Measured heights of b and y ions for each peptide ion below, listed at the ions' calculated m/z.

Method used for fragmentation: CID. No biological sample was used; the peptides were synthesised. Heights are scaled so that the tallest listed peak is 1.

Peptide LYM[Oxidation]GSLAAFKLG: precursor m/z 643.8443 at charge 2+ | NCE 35
[189.123]=0.04 <y2>
[277.155]=0.08 <b2>
[317.218]=0.36 <y3>
[360.226]=0.04 <y7^2+>
[424.190]=0.08 <b3>
[464.287]=0.26 <y4>
[481.212]=0.06 <b4>
[505.771]=0.16 <y10^2+>
[535.324]=0.30 <y5>
[549.786]=0.26 <b10^2+>
[568.244]=0.28 <b5>
[587.302]=0.36 <y11^2+>
[606.361]=1.00 <y6>
[681.328]=0.12 <b6>
[719.445]=0.10 <y7>
[752.365]=0.18 <b7>
[806.477]=0.08 <y8>
[823.402]=0.26 <b8>
[863.499]=0.34 <y9>
[970.470]=0.64 <b9>
[1010.534]=0.36 <y10>
[1098.565]=0.38 <b10>

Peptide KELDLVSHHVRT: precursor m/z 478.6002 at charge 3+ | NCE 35
[256.651]=0.18 <y4^2+>
[258.145]=0.04 <b2>
[276.167]=0.10 <y2>
[325.180]=0.18 <y5^2+>
[368.696]=0.27 <y6^2+>
[371.229]=0.02 <b3>
[375.235]=0.24 <y3>
[418.230]=0.10 <y7^2+>
[461.753]=0.18 <b8^2+>
[474.772]=0.04 <y8^2+>
[486.256]=0.06 <b4>
[512.294]=0.43 <y4>
[530.283]=0.08 <b9^2+>
[532.286]=0.20 <y9^2+>
[579.817]=0.08 <b10^2+>
[588.828]=0.63 <y10^2+>
[599.340]=0.10 <b5>
[649.353]=0.10 <y5>
[653.349]=1.00 <y11^2+>
[657.867]=0.06 <b11^2+>
[698.408]=0.06 <b6>
[736.385]=0.22 <y6>
[785.440]=0.04 <b7>
[835.453]=0.02 <y7>
[922.499]=0.06 <b8>

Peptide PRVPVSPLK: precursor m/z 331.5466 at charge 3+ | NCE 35
[130.602]=0.05 <y2^2+>
[147.113]=0.11 <y1>
[177.118]=0.02 <b3^2+>
[179.128]=0.11 <y3^2+>
[222.644]=0.25 <y4^2+>
[225.645]=0.56 <b4^2+>
[254.161]=0.06 <b2>
[260.197]=0.06 <y2>
[272.179]=0.01 <y5^2+>
[275.179]=0.65 <b5^2+>
[318.695]=0.65 <b6^2+>
[320.705]=0.08 <y6^2+>
[353.230]=0.16 <b3>
[357.250]=0.46 <y3>
[367.221]=0.14 <b7^2+>
[370.239]=0.02 <y7^2+>
[423.763]=0.12 <b8^2+>
[444.282]=1.00 <y4>
[448.290]=0.05 <y8^2+>
[450.282]=0.03 <b4>
[543.350]=0.06 <y5>
[549.351]=0.17 <b5>
[636.383]=0.06 <b6>

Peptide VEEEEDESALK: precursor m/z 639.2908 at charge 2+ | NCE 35
[229.118]=0.27 <b2>
[260.197]=0.05 <y2>
[331.234]=0.05 <y3>
[331.671]=0.01 <y6^2+>
[358.161]=0.10 <b3>
[396.193]=0.02 <y7^2+>
[418.266]=0.14 <y4>
[460.714]=0.02 <y8^2+>
[487.203]=0.10 <b4>
[525.235]=0.08 <y9^2+>
[547.309]=0.12 <y5>
[589.757]=0.08 <y10^2+>
[616.246]=0.10 <b5>
[662.336]=0.22 <y6>
[731.273]=0.05 <b6>
[791.378]=0.29 <y7>
[860.316]=0.03 <b7>
[920.421]=0.34 <y8>
[947.348]=0.02 <b8>
[1018.385]=0.03 <b9>
[1049.463]=1.00 <y9>
[1131.469]=0.09 <b10>
[1178.506]=0.06 <y10>

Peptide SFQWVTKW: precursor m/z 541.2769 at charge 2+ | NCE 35
[205.097]=0.54 <y1>
[235.108]=0.09 <b2>
[333.192]=0.18 <y2>
[363.166]=0.07 <b3>
[424.227]=0.16 <y6^2+>
[434.240]=0.17 <y3>
[439.232]=0.14 <b7^2+>
[497.761]=0.10 <y7^2+>
[533.308]=0.72 <y4>
[549.246]=0.06 <b4>
[648.314]=0.35 <b5>
[719.388]=0.18 <y5>
[749.362]=0.35 <b6>
[847.446]=0.15 <y6>
[877.457]=1.00 <b7>

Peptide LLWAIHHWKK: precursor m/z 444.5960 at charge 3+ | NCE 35
[227.175]=0.07 <b2>
[424.748]=0.02 <y6^2+>
[460.267]=0.05 <y7^2+>
[553.306]=1.00 <y8^2+>
[593.338]=0.02 <b9^2+>
[609.848]=0.10 <y9^2+>

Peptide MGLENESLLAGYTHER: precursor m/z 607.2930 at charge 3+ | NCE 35
[302.153]=0.05 <b3>
[381.680]=0.03 <y6^2+>
[417.199]=0.08 <y7^2+>
[431.196]=0.05 <b4>
[441.220]=0.05 <y3>
[473.741]=0.10 <y8^2+>
[530.283]=0.05 <y9^2+>
[542.268]=0.10 <y4>
[545.239]=0.05 <b5>
[573.799]=0.21 <y10^2+>
[638.320]=0.08 <y11^2+>
[674.281]=0.03 <b6>
[695.341]=0.38 <y12^2+>
[705.331]=0.05 <y5>
[759.863]=0.36 <y13^2+>
[761.313]=0.03 <b7>
[762.353]=0.18 <y6>
[816.405]=0.26 <y14^2+>
[833.390]=0.10 <y7>
[844.916]=1.00 <y15^2+>
[874.398]=0.08 <b8>
[946.474]=0.08 <y8>
[987.482]=0.03 <b9>

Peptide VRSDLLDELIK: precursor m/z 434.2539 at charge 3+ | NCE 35
[130.602]=0.01 <y2^2+>
[147.113]=0.05 <y1>
[229.622]=0.02 <b4^2+>
[256.177]=0.01 <b2>
[260.197]=0.05 <y2>
[286.164]=0.14 <b5^2+>
[309.179]=0.12 <y5^2+>
[342.706]=0.50 <b6^2+>
[343.209]=0.18 <b3>
[365.721]=0.32 <y6^2+>
[373.281]=0.04 <y3>
[400.219]=0.13 <b7^2+>
[422.263]=0.03 <y7^2+>
[458.236]=0.09 <b4>
[464.740]=0.05 <b8^2+>
[502.324]=0.09 <y4>
[521.282]=0.09 <b9^2+>
[571.320]=0.64 <b5>
[577.824]=0.15 <b10^2+>
[617.350]=1.00 <y5>
[684.404]=0.07 <b6>
[730.435]=0.17 <y6>
[928.473]=0.01 <b8>
[1041.557]=0.03 <b9>

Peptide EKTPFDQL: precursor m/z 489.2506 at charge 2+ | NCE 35
[258.145]=0.05 <b2>
[260.160]=0.23 <y2>
[359.193]=0.14 <b3>
[359.674]=0.09 <b6^2+>
[375.187]=0.45 <y3>
[423.703]=0.95 <b7^2+>
[424.729]=0.32 <y7^2+>
[522.256]=0.09 <y4>
[603.314]=0.05 <b5>
[619.309]=0.95 <y5>
[718.341]=0.14 <b6>
[720.356]=1.00 <y6>
[846.399]=0.32 <b7>
[848.451]=0.09 <y7>

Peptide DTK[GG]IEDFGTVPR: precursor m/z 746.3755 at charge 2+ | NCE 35
[272.172]=0.65 <y2>
[371.240]=0.24 <y3>
[396.206]=0.03 <y7^2+>
[408.690]=0.05 <b6^2+>
[459.220]=0.27 <b3>
[460.727]=0.07 <y8^2+>
[472.288]=0.14 <y4>
[482.225]=0.06 <b7^2+>
[510.735]=0.10 <b8^2+>
[517.269]=0.09 <y9^2+>
[529.309]=0.42 <y5>
[561.259]=0.08 <b9^2+>
[572.304]=0.60 <b4>
[610.793]=0.14 <b10^2+>
[638.338]=0.66 <y10^2+>
[659.320]=0.09 <b11^2+>
[676.378]=0.39 <y6>
[688.862]=0.48 <y11^2+>
[701.346]=0.29 <b5>
[791.405]=0.35 <y7>
[816.373]=0.27 <b6>
[920.447]=1.00 <y8>
[963.442]=0.19 <b7>
[1020.463]=0.21 <b8>
[1033.531]=0.64 <y9>
[1121.511]=0.13 <b9>
[1220.579]=0.62 <b10>
[1275.669]=0.03 <y10>
[1317.632]=0.03 <b11>

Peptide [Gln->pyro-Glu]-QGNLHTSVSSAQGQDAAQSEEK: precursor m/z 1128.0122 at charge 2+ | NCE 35
[396.188]=0.04 <b4>
[405.198]=0.05 <y3>
[492.230]=0.18 <y4>
[533.247]=0.32 <b5>
[595.768]=0.02 <y11^2+>
[597.281]=0.03 <b12^2+>
[620.289]=0.16 <y5>
[625.792]=0.02 <b13^2+>
[634.294]=0.47 <b6>
[674.802]=0.10 <y13^2+>
[689.821]=0.03 <b14^2+>
[691.326]=0.25 <y6>
[718.318]=0.01 <y14^2+>
[721.326]=0.20 <b7>
[762.363]=0.51 <y7>
[767.853]=0.09 <y15^2+>
[811.369]=0.03 <y16^2+>
[818.372]=0.02 <b17^2+>
[820.395]=0.26 <b8>
[861.892]=0.07 <y17^2+>
[877.390]=0.32 <y8>
[882.401]=0.07 <b18^2+>
[907.427]=0.19 <b9>
[930.422]=0.43 <y18^2+>
[986.964]=0.04 <y19^2+>
[990.438]=0.02 <b20^2+>
[994.459]=0.10 <b10>
[1005.448]=0.11 <y9>
[1043.985]=0.06 <y20^2+>
[1054.959]=0.05 <b21^2+>
[1062.470]=0.66 <y10>
[1065.496]=0.29 <b11>
[1072.496]=0.04 <y21^2+>
[1190.528]=0.13 <y11>
[1193.555]=0.53 <b12>
[1250.576]=0.04 <b13>
[1261.566]=0.24 <y12>
[1348.598]=0.33 <y13>
[1378.635]=0.26 <b14>
[1435.630]=1.00 <y14>
[1493.661]=0.55 <b15>
[1534.698]=0.20 <y15>
[1564.699]=0.17 <b16>
[1621.730]=0.44 <y16>
[1635.736]=0.17 <b17>
[1722.778]=0.39 <y17>
[1763.794]=0.22 <b18>
[1850.826]=0.01 <b19>
[1979.869]=0.06 <b20>

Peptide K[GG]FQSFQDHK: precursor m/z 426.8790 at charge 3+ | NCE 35
[142.589]=0.06 <y2^2+>
[147.113]=0.11 <y1>
[195.610]=0.02 <b2^2+>
[200.103]=0.04 <y3^2+>
[259.640]=0.08 <b3^2+>
[264.132]=0.10 <y4^2+>
[284.172]=0.54 <y2>
[303.156]=0.07 <b4^2+>
[337.666]=0.16 <y5^2+>
[376.690]=0.22 <b5^2+>
[381.182]=0.53 <y6^2+>
[390.214]=0.43 <b2>
[399.199]=0.57 <y3>
[440.719]=0.04 <b6^2+>
[445.212]=0.26 <y7^2+>
[498.233]=0.10 <b7^2+>
[518.272]=0.82 <b3>
[527.257]=1.00 <y4>
[566.762]=0.19 <b8^2+>
[605.304]=0.44 <b4>
[674.326]=0.19 <y5>
[752.373]=0.07 <b5>
[761.358]=0.34 <y6>
[889.416]=0.03 <y7>
[995.458]=0.03 <b7>
[1036.485]=0.04 <y8>

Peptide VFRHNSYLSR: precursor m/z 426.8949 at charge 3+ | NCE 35
[175.119]=0.05 <y1>
[202.126]=0.02 <b3^2+>
[247.144]=0.05 <b2>
[262.151]=0.22 <y2>
[269.653]=0.02 <y4^2+>
[270.656]=0.10 <b4^2+>
[313.169]=0.05 <y5^2+>
[327.677]=0.32 <b5^2+>
[370.190]=0.05 <y6^2+>
[371.193]=0.88 <b6^2+>
[375.235]=0.77 <y3>
[403.245]=0.12 <b3>
[438.720]=0.15 <y7^2+>
[452.725]=0.25 <b7^2+>
[509.267]=0.22 <b8^2+>
[516.770]=0.83 <y8^2+>
[538.298]=0.65 <y4>
[540.304]=0.38 <b4>
[552.783]=0.05 <b9^2+>
[590.305]=1.00 <y9^2+>
[625.330]=0.30 <y5>
[654.347]=0.05 <b5>
[739.373]=0.08 <y6>
[741.379]=0.02 <b6>